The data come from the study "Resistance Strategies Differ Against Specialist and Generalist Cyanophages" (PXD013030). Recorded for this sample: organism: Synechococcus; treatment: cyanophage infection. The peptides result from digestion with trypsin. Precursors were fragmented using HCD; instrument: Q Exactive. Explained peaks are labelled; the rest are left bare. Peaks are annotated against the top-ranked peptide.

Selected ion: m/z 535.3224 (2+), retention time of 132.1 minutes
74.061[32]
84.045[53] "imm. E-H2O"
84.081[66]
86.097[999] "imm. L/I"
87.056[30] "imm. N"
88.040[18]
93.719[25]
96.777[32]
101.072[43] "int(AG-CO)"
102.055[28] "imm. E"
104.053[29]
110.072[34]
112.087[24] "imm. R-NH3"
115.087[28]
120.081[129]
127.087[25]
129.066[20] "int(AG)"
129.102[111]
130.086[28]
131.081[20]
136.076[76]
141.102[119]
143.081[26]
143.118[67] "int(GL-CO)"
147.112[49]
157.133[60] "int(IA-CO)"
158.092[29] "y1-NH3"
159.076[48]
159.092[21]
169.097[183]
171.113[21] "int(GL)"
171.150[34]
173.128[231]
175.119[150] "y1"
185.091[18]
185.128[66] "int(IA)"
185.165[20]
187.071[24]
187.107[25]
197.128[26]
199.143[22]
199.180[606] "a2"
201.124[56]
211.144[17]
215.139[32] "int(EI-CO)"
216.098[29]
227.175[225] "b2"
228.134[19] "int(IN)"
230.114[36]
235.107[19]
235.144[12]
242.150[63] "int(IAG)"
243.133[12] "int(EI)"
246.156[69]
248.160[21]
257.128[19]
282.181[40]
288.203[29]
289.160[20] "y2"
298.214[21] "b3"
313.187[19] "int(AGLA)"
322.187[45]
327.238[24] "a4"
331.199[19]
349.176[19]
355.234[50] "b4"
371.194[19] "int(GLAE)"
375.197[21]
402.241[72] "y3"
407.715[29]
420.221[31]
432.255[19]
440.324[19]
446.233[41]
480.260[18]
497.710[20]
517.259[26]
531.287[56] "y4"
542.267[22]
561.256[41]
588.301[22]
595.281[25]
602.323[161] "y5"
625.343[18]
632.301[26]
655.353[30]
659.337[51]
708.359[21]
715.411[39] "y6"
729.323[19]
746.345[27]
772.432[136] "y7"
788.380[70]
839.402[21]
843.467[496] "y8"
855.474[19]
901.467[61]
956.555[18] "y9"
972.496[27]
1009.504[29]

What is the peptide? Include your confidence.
{"LIAGLAEINR": "99%"}